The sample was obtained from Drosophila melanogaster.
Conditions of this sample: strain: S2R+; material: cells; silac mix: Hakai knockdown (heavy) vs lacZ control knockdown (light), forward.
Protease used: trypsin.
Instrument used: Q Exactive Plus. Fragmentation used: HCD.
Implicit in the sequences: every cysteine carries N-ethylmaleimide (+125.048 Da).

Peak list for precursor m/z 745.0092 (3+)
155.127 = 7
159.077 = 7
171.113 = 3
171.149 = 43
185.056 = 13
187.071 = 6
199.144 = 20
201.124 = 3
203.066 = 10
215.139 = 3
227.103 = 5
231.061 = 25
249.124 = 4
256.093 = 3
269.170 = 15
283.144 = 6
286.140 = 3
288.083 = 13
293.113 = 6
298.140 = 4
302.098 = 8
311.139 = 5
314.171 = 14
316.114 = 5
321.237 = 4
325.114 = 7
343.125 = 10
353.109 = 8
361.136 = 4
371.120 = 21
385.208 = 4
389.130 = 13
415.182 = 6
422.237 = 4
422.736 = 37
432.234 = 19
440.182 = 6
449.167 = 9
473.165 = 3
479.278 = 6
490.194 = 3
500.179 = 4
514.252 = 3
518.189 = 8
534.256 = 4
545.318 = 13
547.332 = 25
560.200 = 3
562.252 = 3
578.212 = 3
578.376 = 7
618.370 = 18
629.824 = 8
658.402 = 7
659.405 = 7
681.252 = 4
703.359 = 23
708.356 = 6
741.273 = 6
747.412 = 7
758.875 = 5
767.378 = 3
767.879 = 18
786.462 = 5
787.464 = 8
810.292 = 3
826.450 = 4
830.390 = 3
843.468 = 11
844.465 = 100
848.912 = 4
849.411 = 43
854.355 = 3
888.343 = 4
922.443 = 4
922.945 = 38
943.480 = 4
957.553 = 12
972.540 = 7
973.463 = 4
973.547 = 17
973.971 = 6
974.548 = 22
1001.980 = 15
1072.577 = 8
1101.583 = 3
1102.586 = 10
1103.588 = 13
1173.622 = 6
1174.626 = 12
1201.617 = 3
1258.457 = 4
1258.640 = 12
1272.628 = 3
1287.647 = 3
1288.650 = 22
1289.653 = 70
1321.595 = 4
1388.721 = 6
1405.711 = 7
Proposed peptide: DDGTFYEFGEDIPEAPER[Label:13C(6)15N(4)]K[Label:13C(6)15N(2)]
Est. probability: 99%
Modified residues: a heavy SILAC label on R18 and a heavy SILAC label on K19 | Formula: C86[13C]12H139N17[15N]6O36 | Theoretical neutral mass: 2231.9978 Da | Mass error: +3.6 ppm | Explained intensity: 54% | Backbone bonds with an ion: 16 of 18 | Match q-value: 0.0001 | Protein match: Asparagine--tRNA ligase, cytoplasmic (AsnRS, Q9V434) | Organism: Drosophila melanogaster
Fragment assignments: 155.127 -> y1 | 321.237 -> y2 | 547.332 -> y4 | 618.370 -> y5 | 747.412 -> y6 | 844.465 -> y7 | 422.736 -> y7^2+ | 957.553 -> y8 | 479.278 -> y8^2+ | 1072.577 -> y9 | 1201.617 -> y10 | 1258.640 -> y11 | 629.824 -> y11^2+ | 1405.711 -> y12 | 703.359 -> y12^2+ | 767.879 -> y13^2+ | 849.411 -> y14^2+ | 922.945 -> y15^2+ | 973.463 -> y16^2+ | 1001.980 -> y17^2+ | 231.061 -> b2 | 288.083 -> b3 | 389.130 -> b4 | 826.450 -> y7-18 | 758.875 -> y13-18^2+ | 371.120 -> b4-18 | 518.189 -> b5-18 | 681.252 -> b6-18 | 810.292 -> b7-18 | 1258.457 -> b11-18 | 203.066 -> a2 | 361.136 -> a4 | 159.077 -> internal GT | 187.071 -> internal GE | 227.103 -> internal PE | 249.124 -> internal TF | 283.144 -> internal FY-28 | 293.113 -> internal YE | 298.140 -> internal PEA | 302.098 -> internal GED | 311.139 -> internal FY | 415.182 -> internal GEDI | 440.182 -> internal FYE | 449.167 -> internal FGED | 973.971 -> y16^2+ isotope